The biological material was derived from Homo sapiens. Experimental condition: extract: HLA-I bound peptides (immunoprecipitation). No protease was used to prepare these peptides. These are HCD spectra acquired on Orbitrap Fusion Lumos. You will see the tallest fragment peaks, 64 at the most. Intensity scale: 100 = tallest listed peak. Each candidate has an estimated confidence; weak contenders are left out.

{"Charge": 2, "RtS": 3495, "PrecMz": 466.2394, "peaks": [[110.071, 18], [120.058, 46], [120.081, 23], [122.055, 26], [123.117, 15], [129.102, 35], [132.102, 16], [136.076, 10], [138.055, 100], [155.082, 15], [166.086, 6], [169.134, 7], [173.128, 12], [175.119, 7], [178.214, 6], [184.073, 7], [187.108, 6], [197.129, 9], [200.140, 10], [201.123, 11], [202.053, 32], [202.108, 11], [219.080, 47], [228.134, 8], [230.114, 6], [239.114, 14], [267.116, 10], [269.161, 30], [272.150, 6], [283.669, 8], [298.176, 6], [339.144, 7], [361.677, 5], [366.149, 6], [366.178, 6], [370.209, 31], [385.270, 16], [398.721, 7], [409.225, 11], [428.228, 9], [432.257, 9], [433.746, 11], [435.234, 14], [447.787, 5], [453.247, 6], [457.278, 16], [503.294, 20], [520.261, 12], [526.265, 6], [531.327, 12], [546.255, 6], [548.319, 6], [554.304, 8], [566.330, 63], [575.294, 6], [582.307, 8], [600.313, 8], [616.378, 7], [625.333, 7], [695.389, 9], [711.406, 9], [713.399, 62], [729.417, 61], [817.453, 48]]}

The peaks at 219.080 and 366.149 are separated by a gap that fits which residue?
The spacing comes out at 147.069. That corresponds to phenylalanine (F), residue mass 147.068.

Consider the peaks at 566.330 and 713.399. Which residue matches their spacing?
The gap is 147.069, which matches phenylalanine (F), residue mass 147.068.

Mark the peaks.
y1 132.102, y2 269.161, y3 370.209, y5 566.330, y5 2+ 283.669, y6 713.399, b2 219.080, b3 366.149, y5-H2O 548.319, y6-H2O 695.389, b2-CH4SO 155.082, int(PVT) 298.176, int(PVTH) 435.234, imm. H 110.071, imm. F 120.081

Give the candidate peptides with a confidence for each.
- AM(ox)FPVTHI: confident